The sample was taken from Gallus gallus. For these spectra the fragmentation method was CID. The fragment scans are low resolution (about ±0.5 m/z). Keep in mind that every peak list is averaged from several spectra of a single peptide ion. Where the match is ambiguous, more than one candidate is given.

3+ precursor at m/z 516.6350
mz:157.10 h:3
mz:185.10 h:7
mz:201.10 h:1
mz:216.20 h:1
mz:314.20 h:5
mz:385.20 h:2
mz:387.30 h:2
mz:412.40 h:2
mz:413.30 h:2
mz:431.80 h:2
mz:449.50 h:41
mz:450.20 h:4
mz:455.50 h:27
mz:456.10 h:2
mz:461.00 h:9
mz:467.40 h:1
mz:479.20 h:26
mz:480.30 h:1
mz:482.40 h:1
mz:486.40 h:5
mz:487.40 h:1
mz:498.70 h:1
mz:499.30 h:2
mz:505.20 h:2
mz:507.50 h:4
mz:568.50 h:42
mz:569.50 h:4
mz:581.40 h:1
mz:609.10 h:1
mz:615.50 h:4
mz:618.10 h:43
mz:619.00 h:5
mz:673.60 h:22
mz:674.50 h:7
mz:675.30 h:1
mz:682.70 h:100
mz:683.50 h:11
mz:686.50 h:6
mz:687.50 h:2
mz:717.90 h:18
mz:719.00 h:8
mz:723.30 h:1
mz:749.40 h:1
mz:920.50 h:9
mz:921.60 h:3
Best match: LAEVSKPHAEVVLR
Probability correct: 0.99
Runners-up: nothing close
Modified residues: none; Chemical formula: C69H118N20O20; Share of listed intensity explained: 83%; Bond coverage: 8 of 13; Protein match: Protein TENP (TENP, O42273)
What each peak is: 682.70 y12 2+ | 618.10 y11 2+ | 568.50 y10 2+ | 449.50 y12-H2O 3+ | 455.50 y12 3+ | 479.20 y13 3+ | 673.60 y12-H2O 2+ | 717.90 y13 2+ | 461.00 y8 2+ | 920.50 y8 | 185.10 b2 | 686.50 y6 | 486.40 y4 | 314.20 b3 | 615.50 y5 | 921.60 y8 M+1 | 413.30 b4 | 487.40 y4 M+1